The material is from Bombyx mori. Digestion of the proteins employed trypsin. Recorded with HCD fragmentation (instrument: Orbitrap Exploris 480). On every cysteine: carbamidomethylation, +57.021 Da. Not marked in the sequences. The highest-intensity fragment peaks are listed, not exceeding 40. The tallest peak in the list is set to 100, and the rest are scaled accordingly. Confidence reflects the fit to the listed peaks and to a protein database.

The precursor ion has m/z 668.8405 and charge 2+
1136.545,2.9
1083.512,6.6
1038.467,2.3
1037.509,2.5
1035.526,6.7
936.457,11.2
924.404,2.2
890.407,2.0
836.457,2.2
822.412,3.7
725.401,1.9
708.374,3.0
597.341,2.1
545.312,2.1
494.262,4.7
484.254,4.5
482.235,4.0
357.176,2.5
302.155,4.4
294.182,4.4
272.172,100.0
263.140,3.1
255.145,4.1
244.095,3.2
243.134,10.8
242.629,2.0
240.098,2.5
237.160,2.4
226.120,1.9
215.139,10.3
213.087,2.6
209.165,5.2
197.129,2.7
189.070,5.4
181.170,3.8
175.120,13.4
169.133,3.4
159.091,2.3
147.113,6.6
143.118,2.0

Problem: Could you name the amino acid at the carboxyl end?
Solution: Arginine, i.e. R.

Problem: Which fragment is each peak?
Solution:
ion	m/z
y1	175.12
y4	545.31
y5	708.37
y6	822.41
y7	936.46
y8	1035.53
b2	189.07
b3	302.16

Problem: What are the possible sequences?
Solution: MGIVNNYEQIR (0.99)
Probably co-isolated: LENPQHGNFNEQLPDPR, charge 3, m/z 668.99; its peaks: b2 243.13, y2 272.17, b3 357.18, y4 484.25, y5 597.34, y6 725.40